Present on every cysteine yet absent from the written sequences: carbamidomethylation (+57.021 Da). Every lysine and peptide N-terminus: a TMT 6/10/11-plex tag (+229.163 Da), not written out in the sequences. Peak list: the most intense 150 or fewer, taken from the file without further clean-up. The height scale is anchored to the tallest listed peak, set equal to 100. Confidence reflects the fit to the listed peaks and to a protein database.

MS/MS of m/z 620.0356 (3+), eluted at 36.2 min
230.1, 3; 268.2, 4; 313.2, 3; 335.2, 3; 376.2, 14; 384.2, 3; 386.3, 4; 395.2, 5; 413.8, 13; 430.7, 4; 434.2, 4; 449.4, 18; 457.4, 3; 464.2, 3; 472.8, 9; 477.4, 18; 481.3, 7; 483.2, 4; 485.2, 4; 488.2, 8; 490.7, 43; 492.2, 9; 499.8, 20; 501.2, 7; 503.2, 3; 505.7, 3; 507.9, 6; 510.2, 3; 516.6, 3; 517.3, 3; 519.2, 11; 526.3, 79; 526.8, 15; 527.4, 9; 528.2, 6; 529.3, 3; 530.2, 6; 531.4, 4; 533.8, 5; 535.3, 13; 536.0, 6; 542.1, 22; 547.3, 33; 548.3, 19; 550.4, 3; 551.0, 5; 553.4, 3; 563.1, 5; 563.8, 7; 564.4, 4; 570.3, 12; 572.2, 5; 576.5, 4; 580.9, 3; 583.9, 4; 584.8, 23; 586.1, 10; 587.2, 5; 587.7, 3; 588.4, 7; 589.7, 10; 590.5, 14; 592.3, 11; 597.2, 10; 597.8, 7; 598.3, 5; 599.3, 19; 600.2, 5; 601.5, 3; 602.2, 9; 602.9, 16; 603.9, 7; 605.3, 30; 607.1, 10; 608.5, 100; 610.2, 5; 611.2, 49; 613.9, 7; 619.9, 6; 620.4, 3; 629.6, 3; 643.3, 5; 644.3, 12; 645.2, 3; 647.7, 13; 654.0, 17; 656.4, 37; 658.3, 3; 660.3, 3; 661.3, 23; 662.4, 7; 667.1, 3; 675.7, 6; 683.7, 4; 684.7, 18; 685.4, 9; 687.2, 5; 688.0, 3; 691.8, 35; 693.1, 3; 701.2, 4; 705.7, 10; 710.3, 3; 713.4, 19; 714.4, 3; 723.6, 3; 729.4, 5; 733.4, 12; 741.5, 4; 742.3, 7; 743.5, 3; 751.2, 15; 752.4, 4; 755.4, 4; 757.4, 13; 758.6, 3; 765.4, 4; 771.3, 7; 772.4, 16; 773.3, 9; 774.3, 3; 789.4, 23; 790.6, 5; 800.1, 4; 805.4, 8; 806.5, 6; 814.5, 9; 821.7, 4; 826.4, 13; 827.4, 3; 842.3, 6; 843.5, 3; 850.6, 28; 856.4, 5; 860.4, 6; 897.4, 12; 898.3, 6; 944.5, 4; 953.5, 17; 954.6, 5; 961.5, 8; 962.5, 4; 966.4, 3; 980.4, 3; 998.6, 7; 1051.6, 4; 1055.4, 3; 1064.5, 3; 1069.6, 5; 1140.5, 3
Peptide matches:
1. ADIAIIATAQNGNK (prob. 0.99)
Modified residues: only the fixed ones
Formula: C75[13C]8H142N20[15N]2O25
Calculated mass: 1857.0726 Da
Cleavages seen: 8 of 13
Precursor neutral mass: 1857.085 Da
Stretches of unproven order: A1-I5, G12-N13
Matched peaks: y1 376.2; b7++ 449.4; b8-H2O++ 490.7; b8++ 499.8; b9-H2O++ 526.3; b9++ 535.3; y3 547.3; b10-H2O++ 590.5; b10++ 599.3; b11++ 656.4; y4 661.3; y4 13C 662.4; b12++ or a5 685.4; b5 713.4; b5 13C 714.4; y5-NH3 772.4; y5-NH3 13C 773.3; y5 789.4; y5 13C 790.6; b6 826.4; b6 13C 827.4; y6 860.4; y7 961.5; y7 13C 962.5; b8 998.6; b9 1069.6

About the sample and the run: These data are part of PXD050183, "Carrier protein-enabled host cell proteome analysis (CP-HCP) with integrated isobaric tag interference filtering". Biological source: Escherichia coli. DH5-alpha E. coli grown in LB, lysed, trypsin-digested, TMT-labelled and multiplexed with varying carrier proteome and BSA; analysed on Orbitrap Fusion by data-dependent MS2 or SPS-MS3 with real-time search. Sample conditions: strain: DH5-alpha; material: cell lysate digest; medium: LB broth. Digestion protease: trypsin. Instrument = Orbitrap Fusion; fragmentation = CID. Fragment masses are of low resolution, good to about 0.5 m/z.